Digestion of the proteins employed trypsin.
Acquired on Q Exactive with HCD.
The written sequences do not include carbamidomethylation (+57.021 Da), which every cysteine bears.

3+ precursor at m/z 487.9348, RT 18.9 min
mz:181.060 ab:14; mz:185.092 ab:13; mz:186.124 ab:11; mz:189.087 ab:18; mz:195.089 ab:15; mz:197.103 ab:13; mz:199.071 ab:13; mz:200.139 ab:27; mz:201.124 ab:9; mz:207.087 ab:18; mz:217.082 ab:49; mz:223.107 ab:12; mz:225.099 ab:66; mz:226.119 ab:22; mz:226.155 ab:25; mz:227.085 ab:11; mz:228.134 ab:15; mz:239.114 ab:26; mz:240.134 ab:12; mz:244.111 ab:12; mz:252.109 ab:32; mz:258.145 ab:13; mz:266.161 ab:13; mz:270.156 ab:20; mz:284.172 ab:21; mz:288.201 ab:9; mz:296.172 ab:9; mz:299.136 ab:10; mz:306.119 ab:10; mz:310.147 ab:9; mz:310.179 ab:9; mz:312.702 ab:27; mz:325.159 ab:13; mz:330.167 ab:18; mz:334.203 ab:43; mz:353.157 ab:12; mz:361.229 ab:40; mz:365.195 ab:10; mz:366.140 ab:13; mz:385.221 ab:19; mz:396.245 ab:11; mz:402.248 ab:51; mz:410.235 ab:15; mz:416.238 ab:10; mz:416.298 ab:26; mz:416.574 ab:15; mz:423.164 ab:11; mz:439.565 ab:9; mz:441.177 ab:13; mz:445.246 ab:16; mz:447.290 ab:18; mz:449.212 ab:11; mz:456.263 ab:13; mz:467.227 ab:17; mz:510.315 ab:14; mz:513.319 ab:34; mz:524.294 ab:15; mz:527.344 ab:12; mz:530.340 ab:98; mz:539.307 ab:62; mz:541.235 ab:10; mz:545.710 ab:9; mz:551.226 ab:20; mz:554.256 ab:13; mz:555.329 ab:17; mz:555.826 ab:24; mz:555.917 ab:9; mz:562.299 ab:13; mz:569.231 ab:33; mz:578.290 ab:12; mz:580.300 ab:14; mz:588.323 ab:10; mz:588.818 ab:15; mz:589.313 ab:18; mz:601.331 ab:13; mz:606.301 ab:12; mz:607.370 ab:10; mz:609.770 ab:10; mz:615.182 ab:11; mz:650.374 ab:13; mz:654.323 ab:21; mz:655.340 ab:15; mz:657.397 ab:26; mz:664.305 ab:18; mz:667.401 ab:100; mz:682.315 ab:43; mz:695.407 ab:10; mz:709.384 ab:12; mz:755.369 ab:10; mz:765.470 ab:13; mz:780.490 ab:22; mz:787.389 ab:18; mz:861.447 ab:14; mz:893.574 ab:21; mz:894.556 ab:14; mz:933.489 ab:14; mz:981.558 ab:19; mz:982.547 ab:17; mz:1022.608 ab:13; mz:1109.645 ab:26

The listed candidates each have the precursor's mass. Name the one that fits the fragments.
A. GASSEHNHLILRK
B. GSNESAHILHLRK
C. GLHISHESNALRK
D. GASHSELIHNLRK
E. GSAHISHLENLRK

Candidate D.

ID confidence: almost certain
Ion assignments: 667.40 is y5, 530.34 is y4, 334.20 is y5^2+, 682.32 is b7, 513.32 is y4-NH3, 569.23 is b6, 200.14 is y3-NH3^2+, 416.30 is y3, 1109.65 is y9, 780.49 is y6, 654.32 is a7, 893.57 is y7, 551.23 is b6-H2O, 447.29 is y7^2+, 664.31 is b7-H2O, 330.17 is internal SEL, 467.23 is internal HSEL, 555.33 is y9^2+, 416.57 is y10^3+ isotope, 580.30 is b11^2+, 650.37 is y5-NH3, 1022.61 is y8, 353.16 is b4, 416.24 is y10^3+, 541.24 is a6, 365.20 is internal IHN